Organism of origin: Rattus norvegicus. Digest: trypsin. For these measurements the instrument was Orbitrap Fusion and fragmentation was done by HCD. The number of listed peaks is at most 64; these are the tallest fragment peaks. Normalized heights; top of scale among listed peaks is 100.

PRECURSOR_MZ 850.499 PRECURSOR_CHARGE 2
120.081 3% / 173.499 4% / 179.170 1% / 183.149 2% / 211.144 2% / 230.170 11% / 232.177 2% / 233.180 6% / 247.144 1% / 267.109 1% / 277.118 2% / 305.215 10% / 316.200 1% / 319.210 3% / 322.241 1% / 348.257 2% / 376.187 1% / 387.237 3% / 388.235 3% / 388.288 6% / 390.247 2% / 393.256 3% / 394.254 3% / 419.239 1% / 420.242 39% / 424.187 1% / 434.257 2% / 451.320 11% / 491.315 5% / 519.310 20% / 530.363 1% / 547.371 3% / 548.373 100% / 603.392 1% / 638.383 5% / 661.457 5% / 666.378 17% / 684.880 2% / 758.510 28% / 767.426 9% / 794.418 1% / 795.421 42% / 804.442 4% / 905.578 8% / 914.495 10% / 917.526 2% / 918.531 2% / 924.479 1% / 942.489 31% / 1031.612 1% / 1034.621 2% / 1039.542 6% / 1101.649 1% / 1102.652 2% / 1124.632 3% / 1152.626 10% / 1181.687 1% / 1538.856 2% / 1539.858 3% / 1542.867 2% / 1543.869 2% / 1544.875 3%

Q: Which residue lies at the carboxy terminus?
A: The residue is lysine (K).

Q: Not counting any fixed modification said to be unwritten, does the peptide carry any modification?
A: Yes, namely a TMTpro tag on the N-terminus and a TMTpro tag on K9.

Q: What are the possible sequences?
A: [+304.2071]-DVFEFPLPK[+304.2071]
Confidence: 0.99
Other possibilities: nothing close

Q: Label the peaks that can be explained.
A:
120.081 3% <immonium F> / 173.499 4% <?> / 179.170 1% <?> / 183.149 2% <int. PL-CO> / 211.144 2% <int. PL> / 230.170 11% <?> / 232.177 2% <?> / 233.180 6% <?> / 247.144 1% <int. VF> / 267.109 1% <?> / 277.118 2% <int. FE> / 305.215 10% <cleaved tag> / 316.200 1% <?> / 319.210 3% <?> / 322.241 1% <?> / 348.257 2% <?> / 376.187 1% <int. VFE> / 387.237 3% <?> / 388.235 3% <?> / 388.288 6% <?> / 390.247 2% <?> / 393.256 3% <?> / 394.254 3% <?> / 419.239 1% <?> / 420.242 39% <b(1)> / 424.187 1% <int. FEF> / 434.257 2% <?> / 451.320 11% <y(1)> / 491.315 5% <a(2)> / 519.310 20% <b(2)> / 530.363 1% <y(2)-H2O> / 547.371 3% <?> / 548.373 100% <y(2)> / 603.392 1% <?> / 638.383 5% <a(3)> / 661.457 5% <y(3)> / 666.378 17% <b(3)> / 684.880 2% <?> / 758.510 28% <y(4)> / 767.426 9% <a(4)> / 794.418 1% <?> / 795.421 42% <b(4)> / 804.442 4% <?> / 905.578 8% <y(5)> / 914.495 10% <a(5)> / 917.526 2% <?> / 918.531 2% <?> / 924.479 1% <b(5)-H2O> / 942.489 31% <b(5)> / 1031.612 1% <?> / 1034.621 2% <y(6)> / 1039.542 6% <b(6)> / 1101.649 1% <?> / 1102.652 2% <?> / 1124.632 3% <a(7)> / 1152.626 10% <b(7)> / 1181.687 1% <y(7)> / 1538.856 2% <?> / 1539.858 3% <?> / 1542.867 2% <?> / 1543.869 2% <?> / 1544.875 3% <?>

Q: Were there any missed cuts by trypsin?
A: Count: 0.

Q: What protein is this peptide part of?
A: Ankyrin repeat domain-containing protein 34A (Ankrd34a, Q5BJT1), residues 211 to 219.

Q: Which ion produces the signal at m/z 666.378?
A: The ion at m/z 666.378 is b(3), corresponding to the first 3 residues (DVF), charge 1+.

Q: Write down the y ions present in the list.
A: y1, y2, y3, y4, y5, y6 and y7.